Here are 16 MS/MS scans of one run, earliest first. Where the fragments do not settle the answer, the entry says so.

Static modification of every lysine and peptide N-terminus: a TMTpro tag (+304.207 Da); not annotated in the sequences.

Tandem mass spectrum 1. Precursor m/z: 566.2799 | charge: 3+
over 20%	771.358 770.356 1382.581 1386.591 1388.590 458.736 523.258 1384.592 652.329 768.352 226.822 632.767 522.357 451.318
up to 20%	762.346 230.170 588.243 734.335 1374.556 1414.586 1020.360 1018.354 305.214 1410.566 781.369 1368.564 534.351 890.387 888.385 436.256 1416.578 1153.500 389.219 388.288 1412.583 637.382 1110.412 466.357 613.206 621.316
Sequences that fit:
1. MTDEAGEDAK plus a sodium ion in place of a proton (+21.982 Da), site not determined (confidence 0.90)
Interpreted peaks: {"cleaved tag": 305.214, "b1": 436.256, "y1": 451.318, "y6 2+": 458.736, "y2": 522.357, "y7 2+": 523.258, "y3": 637.382, "b3": 652.329, "b4": 781.369}

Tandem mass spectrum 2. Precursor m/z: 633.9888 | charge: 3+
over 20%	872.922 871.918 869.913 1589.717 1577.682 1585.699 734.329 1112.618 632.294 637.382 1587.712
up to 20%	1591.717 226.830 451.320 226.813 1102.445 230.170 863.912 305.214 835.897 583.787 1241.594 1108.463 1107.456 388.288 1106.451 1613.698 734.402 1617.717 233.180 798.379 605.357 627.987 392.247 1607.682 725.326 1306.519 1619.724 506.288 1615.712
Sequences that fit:
1. SNVEQTYDGEK, carrying a sodium ion in place of a proton (+21.982 Da) at an undetermined site (confidence 0.40)
Interpreted peaks: {"cleaved tag": 305.214, "b1": 392.247, "y1": 451.320, "b2": 506.288, "y7 2+": 583.787, "b3": 605.357, "precursor-H2O 3+": 627.987, "y3": 637.382, "b4": 734.402}

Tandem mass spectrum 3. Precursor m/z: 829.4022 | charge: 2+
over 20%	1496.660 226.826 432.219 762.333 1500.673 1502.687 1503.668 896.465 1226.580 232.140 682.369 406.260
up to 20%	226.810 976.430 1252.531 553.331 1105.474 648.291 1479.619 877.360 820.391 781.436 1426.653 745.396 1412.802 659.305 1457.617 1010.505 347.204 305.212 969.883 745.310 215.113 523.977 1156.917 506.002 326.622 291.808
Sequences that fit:
1. TFEVN(deam)NTDAEGR (confidence 0.99)
Interpreted peaks: {"y2-NH3": 215.113, "y2": 232.140, "cleaved tag": 305.212, "b1": 406.260, "y4": 432.219, "b2": 553.331, "y6": 648.291, "b3": 682.369, "y7-NH3": 745.310, "y7": 762.333, "b4": 781.436, "precursor-H2O 2+": 820.391, "y8": 877.360, "b5": 896.465, "y9": 976.430, "b6": 1010.505, "y10": 1105.474, "b8": 1226.580, "y11": 1252.531, "b10": 1426.653}

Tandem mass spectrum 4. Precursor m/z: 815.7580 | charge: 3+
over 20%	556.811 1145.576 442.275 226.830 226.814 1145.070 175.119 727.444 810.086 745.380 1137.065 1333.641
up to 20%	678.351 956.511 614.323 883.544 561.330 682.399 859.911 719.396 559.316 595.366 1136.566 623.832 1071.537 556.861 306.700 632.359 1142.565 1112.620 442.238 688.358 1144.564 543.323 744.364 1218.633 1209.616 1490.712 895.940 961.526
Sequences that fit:
1. QQASLEEQN(deam)NDALSPAIRR (confidence 0.98)
Interpreted peaks: {"y1": 175.119, "y5 2+": 306.700, "y8 2+": 442.275, "b2-H2O": 543.323, "y10 2+": 556.811, "b2": 561.330, "y5-NH3": 595.366, "y11 2+": 614.323, "b3": 632.359, "y12 2+": 678.351, "y6-NH3": 682.399, "b4": 719.396, "precursor-NH3 3+": 810.086, "y8": 883.544, "b6": 961.526, "y10": 1112.620, "y11-H2O": 1209.616, "b8": 1218.633, "b9": 1333.641}

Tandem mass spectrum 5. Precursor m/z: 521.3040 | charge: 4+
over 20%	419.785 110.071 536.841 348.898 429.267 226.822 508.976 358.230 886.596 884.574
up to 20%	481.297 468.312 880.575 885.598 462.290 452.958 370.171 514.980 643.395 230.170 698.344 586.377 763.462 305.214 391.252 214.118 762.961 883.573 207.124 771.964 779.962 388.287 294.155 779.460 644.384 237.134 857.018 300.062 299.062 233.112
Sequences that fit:
1. TKPHVNVGTIGHVD (confidence 0.99)
Interpreted peaks: {"imm H": 110.071, "int(VN)": 214.118, "y2": 233.112, "int(HV)": 237.134, "int(GHV)": 294.155, "cleaved tag": 305.214, "b4 3+": 358.230, "y3": 370.171, "b5 3+": 391.252, "b2 2+": 419.785, "b6 3+": 429.267, "b7 3+": 462.290, "b3 2+": 468.312, "b8 3+": 481.297, "b9 3+": 514.980, "b4 2+": 536.841, "b5 2+": 586.377, "b6 2+": 643.395, "y7": 698.344, "b9-H2O 2+": 762.961, "b9-H2O 2+ isotope": 763.462, "b9 2+": 771.964, "b11 2+": 857.018}

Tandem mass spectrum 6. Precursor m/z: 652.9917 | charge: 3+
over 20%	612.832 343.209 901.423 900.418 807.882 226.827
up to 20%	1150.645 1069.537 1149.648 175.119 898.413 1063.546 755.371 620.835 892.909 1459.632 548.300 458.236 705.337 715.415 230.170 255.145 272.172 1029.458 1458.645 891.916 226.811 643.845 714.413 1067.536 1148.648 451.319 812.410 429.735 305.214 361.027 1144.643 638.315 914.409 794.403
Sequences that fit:
1. NEYTVPTAPAEDAPR with a sodium ion in place of a proton (+21.982 Da) (unlocalised) (confidence 0.40)
Interpreted peaks: {"y1": 175.119, "y2-NH3": 255.145, "y2": 272.172, "cleaved tag": 305.214, "y3": 343.209, "y4": 458.236, "b2": 548.300, "y13 2+": 705.337, "b4-H2O": 794.403, "b4": 812.410, "y10-NH3": 1029.458}

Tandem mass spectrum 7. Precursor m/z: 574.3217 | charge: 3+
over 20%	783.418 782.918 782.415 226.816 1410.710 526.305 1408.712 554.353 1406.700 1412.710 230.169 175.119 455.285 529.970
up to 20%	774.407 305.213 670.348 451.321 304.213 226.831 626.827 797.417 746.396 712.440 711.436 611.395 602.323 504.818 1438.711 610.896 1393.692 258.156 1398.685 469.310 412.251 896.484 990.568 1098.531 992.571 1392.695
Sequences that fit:
1. FW(diox)VESEKR (confidence 0.40)
Interpreted peaks: {"y1": 175.119, "y2 2+": 304.213, "cleaved tag": 305.213, "y4 2+": 412.251, "y6 2+": 526.305, "y7-NH3 2+": 626.827, "b2": 670.348}

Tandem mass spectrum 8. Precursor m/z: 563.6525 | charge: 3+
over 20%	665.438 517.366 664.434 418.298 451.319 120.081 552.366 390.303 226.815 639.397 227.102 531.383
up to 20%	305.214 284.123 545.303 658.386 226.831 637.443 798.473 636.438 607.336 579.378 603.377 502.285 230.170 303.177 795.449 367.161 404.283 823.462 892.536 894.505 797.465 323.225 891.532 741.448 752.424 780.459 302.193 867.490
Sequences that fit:
1. VTGW(kyn)AAHIIEQR (confidence 0.40)
Interpreted peaks: {"y2": 303.177, "cleaved tag": 305.214, "b1": 404.283, "y4": 545.303, "y5": 658.386, "b4": 752.424, "y6": 795.449, "b5": 823.462, "b6": 894.505}

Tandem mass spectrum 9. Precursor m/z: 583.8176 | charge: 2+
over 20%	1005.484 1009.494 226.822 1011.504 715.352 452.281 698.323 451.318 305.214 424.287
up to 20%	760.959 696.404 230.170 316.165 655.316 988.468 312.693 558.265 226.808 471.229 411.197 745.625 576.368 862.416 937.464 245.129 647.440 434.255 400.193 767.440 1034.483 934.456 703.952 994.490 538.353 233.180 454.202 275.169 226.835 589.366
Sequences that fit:
1. FPFAAN(-nh3)GR (confidence 0.35)
Interpreted peaks: {"cleaved tag": 305.214, "int(PFA)": 316.165, "y4": 400.193, "a1": 424.287, "b1": 452.281, "y5-NH3": 454.202, "y5": 471.229, "b3": 696.404, "y7-NH3": 698.323, "y7": 715.352, "b4": 767.440}

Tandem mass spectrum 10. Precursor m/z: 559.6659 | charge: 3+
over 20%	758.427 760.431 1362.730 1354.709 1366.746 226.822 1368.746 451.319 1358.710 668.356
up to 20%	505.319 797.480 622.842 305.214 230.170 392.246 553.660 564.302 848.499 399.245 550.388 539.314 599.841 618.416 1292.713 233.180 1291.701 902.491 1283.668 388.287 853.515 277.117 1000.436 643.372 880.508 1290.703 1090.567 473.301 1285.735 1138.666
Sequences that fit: not identified

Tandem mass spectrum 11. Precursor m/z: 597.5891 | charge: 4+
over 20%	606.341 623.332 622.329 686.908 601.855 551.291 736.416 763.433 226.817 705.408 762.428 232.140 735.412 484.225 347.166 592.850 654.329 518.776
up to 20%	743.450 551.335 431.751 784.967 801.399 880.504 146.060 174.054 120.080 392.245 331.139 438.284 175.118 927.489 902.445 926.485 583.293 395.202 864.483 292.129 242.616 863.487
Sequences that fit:
1. RSTILPETIGLTFAVHN(deam)GR (confidence 0.98)
Interpreted peaks: {"imm F": 120.080, "y1": 175.118, "y2": 232.140, "y4 2+": 242.616, "y3": 347.166, "b5 2+": 438.284, "y4": 484.225, "b7 2+": 551.335, "y5": 583.293, "b8-H2O 2+": 592.850, "b8 2+": 601.855, "y6": 654.329, "b10 2+": 686.908, "b11 2+": 743.450, "b12-H2O 2+": 784.967, "y7": 801.399, "y8": 902.445}

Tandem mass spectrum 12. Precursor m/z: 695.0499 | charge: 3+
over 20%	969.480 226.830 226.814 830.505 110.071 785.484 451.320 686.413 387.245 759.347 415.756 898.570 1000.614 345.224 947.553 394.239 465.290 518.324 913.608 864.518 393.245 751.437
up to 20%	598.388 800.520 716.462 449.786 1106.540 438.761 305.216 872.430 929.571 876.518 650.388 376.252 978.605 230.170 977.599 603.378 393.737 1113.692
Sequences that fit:
1. M(ox)VVTLIHPIAMD(-h2o)DGLR (confidence 0.45)
2. M(ox)VVTLIHPIAMDD(-h2o)GLR (confidence 0.45)
Interpreted peaks under the best match: {"imm H": 110.071, "cleaved tag": 305.216, "y3": 345.224, "b3": 650.388, "b4": 751.437, "y7": 759.347, "b5-CH4SO": 800.520, "b5": 864.518, "y8": 872.430, "b6-CH4SO": 913.608, "y9": 969.480, "b6": 977.599, "b6 isotope": 978.605, "y10": 1106.540}

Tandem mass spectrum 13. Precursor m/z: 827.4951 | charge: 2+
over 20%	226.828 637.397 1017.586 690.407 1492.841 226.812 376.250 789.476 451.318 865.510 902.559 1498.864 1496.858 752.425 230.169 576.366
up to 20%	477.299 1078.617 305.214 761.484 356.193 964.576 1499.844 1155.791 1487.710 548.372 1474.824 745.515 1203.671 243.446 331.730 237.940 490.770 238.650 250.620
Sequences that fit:
1. ATVNVLN(deam)WK (confidence 0.99)
Interpreted peaks: {"cleaved tag": 305.214, "b1": 376.250, "y1": 451.318, "b2": 477.299, "a3": 548.372, "b3": 576.366, "y2": 637.397, "b4": 690.407, "y3": 752.425, "a5": 761.484, "b5": 789.476, "y4": 865.510, "b6": 902.559, "y5": 964.576, "b7": 1017.586, "y6": 1078.617, "b8": 1203.671}

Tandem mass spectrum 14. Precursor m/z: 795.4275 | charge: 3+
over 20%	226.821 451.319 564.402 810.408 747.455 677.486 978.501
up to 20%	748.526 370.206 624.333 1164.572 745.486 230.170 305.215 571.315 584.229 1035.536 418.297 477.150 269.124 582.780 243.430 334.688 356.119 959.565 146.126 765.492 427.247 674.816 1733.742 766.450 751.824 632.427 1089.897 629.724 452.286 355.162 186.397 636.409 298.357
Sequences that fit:
1. W(diox)TWPAGENDGSVALLK (confidence 0.85)
Interpreted peaks: {"cleaved tag": 305.215, "int(PAGE)": 355.162, "y1": 451.319, "y2": 564.402, "int(PAGEND)": 584.229, "b2": 624.333, "y3": 677.486, "y4": 748.526, "b3": 810.408, "b5": 978.501, "b6": 1035.536, "b7": 1164.572}

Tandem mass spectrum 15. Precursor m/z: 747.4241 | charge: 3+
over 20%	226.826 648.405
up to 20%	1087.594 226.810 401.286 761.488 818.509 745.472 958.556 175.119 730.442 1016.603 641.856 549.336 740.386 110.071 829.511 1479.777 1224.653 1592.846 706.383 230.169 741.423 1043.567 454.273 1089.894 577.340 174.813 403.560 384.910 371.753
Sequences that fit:
1. PFVLGPTHEEVITDLIR (confidence 0.99)
Interpreted peaks: {"imm H": 110.071, "y1": 175.119, "y3": 401.286, "b2": 549.336, "b8 2+": 577.340, "b9 2+": 641.856, "b3": 648.405, "b10 2+": 706.383, "y6": 730.442, "y13 2+": 740.386, "precursor-H2O 3+": 741.423, "b4": 761.488, "b5": 818.509, "y7": 829.511, "y8": 958.556, "b7": 1016.603, "y9": 1087.594, "y10": 1224.653, "y13": 1479.777, "y14": 1592.846}

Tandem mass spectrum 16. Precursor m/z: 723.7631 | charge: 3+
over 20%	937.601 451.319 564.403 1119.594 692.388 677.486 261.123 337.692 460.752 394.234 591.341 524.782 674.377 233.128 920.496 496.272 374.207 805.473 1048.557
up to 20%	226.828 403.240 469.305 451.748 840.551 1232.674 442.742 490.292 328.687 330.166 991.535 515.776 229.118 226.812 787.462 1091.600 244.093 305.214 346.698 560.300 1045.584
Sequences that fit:
1. NATTIDAGAIPYLLK (confidence 0.99)
Interpreted peaks: {"int(ID)": 229.118, "int(PY-CO)": 233.128, "int(DAG)": 244.093, "int(PY)": 261.123, "cleaved tag": 305.214, "int(TID)": 330.166, "int(IPY)": 374.207, "y1": 451.319, "y5 2+": 469.305, "b2": 490.292, "y2": 564.403, "b3": 591.341, "b4-H2O": 674.377, "y3": 677.486, "b4": 692.388, "b5-H2O": 787.462, "b5": 805.473, "y4": 840.551, "b6": 920.496, "y5": 937.601, "b7": 991.535, "b8": 1048.557, "a9": 1091.600, "b9": 1119.594, "b10": 1232.674}

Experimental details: The protease used was trypsin. The instrument in this experiment was Orbitrap Fusion Lumos.